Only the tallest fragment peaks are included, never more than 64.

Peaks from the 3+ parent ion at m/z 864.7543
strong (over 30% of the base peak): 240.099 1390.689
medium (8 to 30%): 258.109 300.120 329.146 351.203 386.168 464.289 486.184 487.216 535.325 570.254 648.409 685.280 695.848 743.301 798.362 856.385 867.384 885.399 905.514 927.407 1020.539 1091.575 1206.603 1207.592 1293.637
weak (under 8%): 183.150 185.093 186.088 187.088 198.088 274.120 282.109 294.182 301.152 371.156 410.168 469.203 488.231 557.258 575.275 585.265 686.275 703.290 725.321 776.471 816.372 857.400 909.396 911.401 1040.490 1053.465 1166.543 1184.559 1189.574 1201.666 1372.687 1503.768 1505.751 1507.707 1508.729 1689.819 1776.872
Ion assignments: y13 = 1390.689; b2-H2O = 240.099; b3 = 329.146; y13^2 = 695.848; b2 = 258.109; y12 = 1293.637; y3 = 351.203; b6-H2O = 570.254; y5 = 535.325; b4 = 386.168; b7-H2O = 685.280; y11 = 1206.603; y9 = 1020.539; y4 = 464.289; b5 = 487.216; y8 = 905.514; y10 = 1091.575; PSD internal = 300.120; y6 = 648.409; PSDAD internal = 486.184; b9-H2O = 885.399; b8-H2O = 798.362; PS internal = 185.093; y14 = 1503.768; b7 = 703.290; y7 = 776.471; y13-H2O = 1372.687; a3 = 301.152; PSDA internal = 371.156; SW internal = 274.120; b8 = 816.372; NA internal = 186.088; y2 = 294.182; b5-H2O = 469.203; PSD-H2O internal = 282.109; b11-H2O = 1184.559; y16 = 1776.872; y11-NH3 = 1189.574
Peptide candidates:
* [Acetyl]-TNAGTTDLSWLPSDADEQLALGFK: near certain, 99%
Mods: acetylation on the N-terminus; Chemical formula: C114H174N28O41; Monoisotopic mass: 2591.2391 Da; Precursor error: +0.7 ppm; Backbone bonds with an ion: 19 of 23; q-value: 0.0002; Source protein: At4g15545-like C-terminal domain-containing protein (PF3D7_0914400, Q8I308); Protein's organism: Plasmodium falciparum; Measured neutral mass: 2591.241 Da; Residues whose order the peaks leave open: T1-N2, T6-D7, S9-W10, F23-K24

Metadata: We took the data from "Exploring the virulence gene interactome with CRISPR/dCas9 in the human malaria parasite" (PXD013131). Material from Plasmodium falciparum 3D7 was analysed. Experimental condition: strain: 3D7. Digestion enzyme: trypsin. Measured on Q Exactive HF-X (HCD).